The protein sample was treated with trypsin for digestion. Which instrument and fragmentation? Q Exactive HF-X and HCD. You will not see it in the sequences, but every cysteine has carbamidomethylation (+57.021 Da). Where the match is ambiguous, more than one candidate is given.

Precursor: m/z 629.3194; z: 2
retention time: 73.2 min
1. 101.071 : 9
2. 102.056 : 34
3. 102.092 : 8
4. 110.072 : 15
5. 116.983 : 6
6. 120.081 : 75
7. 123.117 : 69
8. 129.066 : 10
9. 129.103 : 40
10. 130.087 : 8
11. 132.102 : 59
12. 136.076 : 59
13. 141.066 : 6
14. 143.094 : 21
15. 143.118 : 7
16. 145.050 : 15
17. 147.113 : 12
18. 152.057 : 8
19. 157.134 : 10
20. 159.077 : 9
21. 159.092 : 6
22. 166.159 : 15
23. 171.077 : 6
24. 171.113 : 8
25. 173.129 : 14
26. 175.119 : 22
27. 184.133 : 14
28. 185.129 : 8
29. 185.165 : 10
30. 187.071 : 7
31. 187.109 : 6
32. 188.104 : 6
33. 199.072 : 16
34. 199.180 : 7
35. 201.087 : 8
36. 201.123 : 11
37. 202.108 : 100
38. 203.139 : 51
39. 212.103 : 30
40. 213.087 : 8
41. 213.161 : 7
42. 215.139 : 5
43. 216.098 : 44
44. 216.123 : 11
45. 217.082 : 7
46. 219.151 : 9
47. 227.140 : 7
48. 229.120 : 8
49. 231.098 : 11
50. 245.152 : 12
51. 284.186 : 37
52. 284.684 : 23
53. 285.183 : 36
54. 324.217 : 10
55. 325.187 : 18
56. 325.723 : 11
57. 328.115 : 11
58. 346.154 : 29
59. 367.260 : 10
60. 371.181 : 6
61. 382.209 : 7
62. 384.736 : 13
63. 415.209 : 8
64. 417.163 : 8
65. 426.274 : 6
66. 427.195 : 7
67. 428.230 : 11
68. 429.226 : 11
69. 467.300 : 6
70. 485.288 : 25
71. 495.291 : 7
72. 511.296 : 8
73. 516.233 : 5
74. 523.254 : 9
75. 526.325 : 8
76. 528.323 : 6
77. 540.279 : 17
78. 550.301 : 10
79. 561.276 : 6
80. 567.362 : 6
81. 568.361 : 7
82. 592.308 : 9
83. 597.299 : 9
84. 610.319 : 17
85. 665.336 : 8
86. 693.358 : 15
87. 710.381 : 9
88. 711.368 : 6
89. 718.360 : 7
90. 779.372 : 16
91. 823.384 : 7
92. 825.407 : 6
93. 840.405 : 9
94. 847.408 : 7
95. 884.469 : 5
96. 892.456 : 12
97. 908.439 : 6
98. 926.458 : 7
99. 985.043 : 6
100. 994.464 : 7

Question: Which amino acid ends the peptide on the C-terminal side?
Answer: Leucine or isoleucine, i.e. L/I.

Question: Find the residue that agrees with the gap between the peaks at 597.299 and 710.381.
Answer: The residue mass of leucine or isoleucine (L/I) is 113.084, which matches the gap of 113.082.

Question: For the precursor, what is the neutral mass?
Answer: Subtract 1.00728 from the m/z and multiply the result by 2: 1256.624 Da.

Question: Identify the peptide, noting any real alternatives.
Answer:
#1 TNPNLGLDTEAL (prob. 99%)

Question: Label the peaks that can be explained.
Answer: 102.056 [imm E], 132.102 [y1], 185.129 [y2-H2O], 188.104 [a2], 199.072 [b2-NH3], 203.139 [y2], 216.098 [b2], 427.195 [b4], 523.254 [b5-NH3], 540.279 [b5], 597.299 [b6], 693.358 [b7-NH3], 710.381 [b7], 718.360 [y7], 825.407 [b8], 908.439 [b9-H2O], 926.458 [b9]

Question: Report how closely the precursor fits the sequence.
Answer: The theoretical m/z is 629.3197, which gives an error of -0.5 ppm.

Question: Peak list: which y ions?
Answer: y1, y2 and y7.